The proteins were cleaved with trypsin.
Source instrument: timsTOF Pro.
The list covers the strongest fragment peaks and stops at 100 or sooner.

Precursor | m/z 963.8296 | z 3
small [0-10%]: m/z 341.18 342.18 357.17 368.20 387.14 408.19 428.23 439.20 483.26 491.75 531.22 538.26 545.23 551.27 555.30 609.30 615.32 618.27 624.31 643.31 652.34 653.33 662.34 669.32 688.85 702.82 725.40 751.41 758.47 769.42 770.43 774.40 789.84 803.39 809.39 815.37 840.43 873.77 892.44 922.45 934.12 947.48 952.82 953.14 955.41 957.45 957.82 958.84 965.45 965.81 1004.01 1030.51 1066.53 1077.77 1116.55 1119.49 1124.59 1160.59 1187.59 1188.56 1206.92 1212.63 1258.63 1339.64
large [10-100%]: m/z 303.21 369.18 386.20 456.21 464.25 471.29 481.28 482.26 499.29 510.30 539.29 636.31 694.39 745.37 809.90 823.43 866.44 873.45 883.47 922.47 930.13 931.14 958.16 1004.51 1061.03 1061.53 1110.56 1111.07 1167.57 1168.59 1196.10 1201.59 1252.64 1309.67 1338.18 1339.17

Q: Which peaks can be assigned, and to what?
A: 1196.10 -> y20 2+; 386.20 -> b4; 1061.53 -> y17 2+ 13C; 499.29 -> b5; 1338.18 -> y23 2+; 1111.07 -> y18 2+ 13C; 471.29 -> a5; 1061.03 -> y17 2+; 481.28 -> b5-H2O; 958.16 -> precursor-NH3 3+; 694.39 -> y5; 482.26 -> b5-NH3; 866.44 -> b9-NH3; 1252.64 -> y21 2+; 1110.56 -> y18 2+; 1167.57 -> y19 2+; 922.47 -> y15 2+; 369.18 -> b4-NH3; 303.21 -> y2; 809.90 -> y13 2+ 13C; 883.47 -> b9; 823.43 -> y6; 745.37 -> y12 2+; 539.29 -> b6-NH3; 1309.67 -> y22 2+; 873.45 -> y22 3+; 368.20 -> b4-H2O; 1187.59 -> y20-NH3 2+; 1124.59 -> y9; 809.39 -> y13 2+; 957.82 -> precursor-H2O 3+; 751.41 -> b8-H2O; 1004.01 -> y16 2+; 653.33 -> b7-NH3; 769.42 -> b8; 770.43 -> b8 13C; 652.34 -> b7-H2O

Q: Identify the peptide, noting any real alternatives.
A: TLGNIGNVNYLLQDYSTSIEYLDKR (prob. 0.99)